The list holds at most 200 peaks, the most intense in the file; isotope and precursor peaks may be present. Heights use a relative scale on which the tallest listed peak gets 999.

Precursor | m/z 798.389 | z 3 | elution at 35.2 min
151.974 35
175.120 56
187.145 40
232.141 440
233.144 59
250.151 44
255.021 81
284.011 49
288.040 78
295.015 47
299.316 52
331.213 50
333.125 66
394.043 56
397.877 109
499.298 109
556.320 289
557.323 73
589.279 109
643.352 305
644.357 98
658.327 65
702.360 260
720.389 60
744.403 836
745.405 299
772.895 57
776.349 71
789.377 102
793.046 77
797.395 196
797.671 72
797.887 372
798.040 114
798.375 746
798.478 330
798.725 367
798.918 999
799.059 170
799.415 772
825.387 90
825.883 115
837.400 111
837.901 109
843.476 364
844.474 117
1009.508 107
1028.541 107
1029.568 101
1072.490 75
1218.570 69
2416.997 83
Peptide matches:
1) EPSHGVLGPSEQM[+15.9949]GQVTSGPAVGR (very likely, 90%)
Modifications: oxidation on M13 | Molecular formula: C99H161N31O36S | Monoisotopic mass: 2392.1441 Da | From protein: Coiled-coil domain-containing protein 40 (CCDC40, Q4G0X9) | Position in protein: 160-183 | Organism: Homo sapiens | Order not shown by the fragments: E1-L7, G8-Q12, G14-Q15, P20-A21
Annotated peaks:
y1	175.120
y2	232.141
y2 iso1	233.144
y5(2+)	250.151
y3	331.213
int(QM[+15.9949]G)	333.125
y5	499.298
y6	556.320
y6 iso1	557.323
b6-H2O	589.279
y7	643.352
y7 iso1	644.357
b7-H2O	702.360
y8	744.403
y8 iso1	745.405
b16(2+)	825.387
b16(2+) iso1	825.883
y17(2+)	837.400
y17(2+) iso1	837.901
y9	843.476
y9 iso1	844.474
y11	1028.541
b11-H2O	1072.490
b12	1218.570

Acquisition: Organism of origin: Homo sapiens. Peptide fragmentation: HCD.